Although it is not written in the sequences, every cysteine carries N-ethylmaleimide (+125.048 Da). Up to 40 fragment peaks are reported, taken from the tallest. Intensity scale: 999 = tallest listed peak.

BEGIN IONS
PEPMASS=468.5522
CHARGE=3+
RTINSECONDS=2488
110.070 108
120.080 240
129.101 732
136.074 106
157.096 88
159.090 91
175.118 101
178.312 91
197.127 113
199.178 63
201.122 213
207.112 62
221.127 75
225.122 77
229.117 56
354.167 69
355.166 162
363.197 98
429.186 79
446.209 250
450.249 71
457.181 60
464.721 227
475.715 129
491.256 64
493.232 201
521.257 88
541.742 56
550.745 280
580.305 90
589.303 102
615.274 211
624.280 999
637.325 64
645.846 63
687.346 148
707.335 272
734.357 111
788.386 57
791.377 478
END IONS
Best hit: GVFDGHGGWQTSR, probability 0.99
Modifications: none
Formula: C61H86N20O19
Precursor error: -2.2 ppm
Explained intensity: 64%
Backbone bonds with an ion: 9 of 12
Observed mass: 1402.635 Da
Peptide ends: one end was not made by the enzyme
Residues the ladder does not order: G1-V2, G8-W9, T11-S12
Labelled peaks: immonium H 110.07; immonium F 120.08; a2 129.10; b2 157.10; immonium W 159.09; y1 175.12; y3 363.20; GGWQ internal 429.19; FDGH internal 457.18; y8²⁺ 464.72; y4 491.26; y9²⁺ 493.23; y10-H2O²⁺ 541.74; y10²⁺ 550.75; b12²⁺ 615.27; y11²⁺ 624.28; y6 734.36; y7 791.38

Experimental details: Species listed for the study: Yarrowia lipolytica and Rhodotorula toruloides. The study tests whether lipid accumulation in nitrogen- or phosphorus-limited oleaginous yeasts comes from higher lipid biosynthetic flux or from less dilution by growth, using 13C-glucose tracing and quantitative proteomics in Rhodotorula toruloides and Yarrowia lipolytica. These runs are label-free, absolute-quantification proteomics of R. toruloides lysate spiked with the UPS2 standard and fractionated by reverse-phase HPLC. Recorded for this sample: strain: IFO0880; material: cells; method: label-free data-dependent acquisition, Orbitrap Fusion Lumos. Enzyme used for proteolysis: trypsin. Fragmentation type: HCD.